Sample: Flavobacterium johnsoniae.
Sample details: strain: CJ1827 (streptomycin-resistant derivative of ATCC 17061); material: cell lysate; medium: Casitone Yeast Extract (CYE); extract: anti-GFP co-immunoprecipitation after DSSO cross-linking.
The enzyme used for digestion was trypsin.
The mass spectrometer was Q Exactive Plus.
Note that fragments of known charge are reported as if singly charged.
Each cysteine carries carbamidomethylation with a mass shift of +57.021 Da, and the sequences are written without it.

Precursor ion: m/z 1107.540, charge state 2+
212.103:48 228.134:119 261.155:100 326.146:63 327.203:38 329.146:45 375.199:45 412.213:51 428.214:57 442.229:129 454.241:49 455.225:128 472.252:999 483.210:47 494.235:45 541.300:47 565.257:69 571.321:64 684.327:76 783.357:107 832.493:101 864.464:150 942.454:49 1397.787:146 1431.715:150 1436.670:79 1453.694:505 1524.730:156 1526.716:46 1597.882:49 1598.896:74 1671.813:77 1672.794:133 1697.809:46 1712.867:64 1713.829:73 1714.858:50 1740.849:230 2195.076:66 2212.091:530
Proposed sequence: unidentified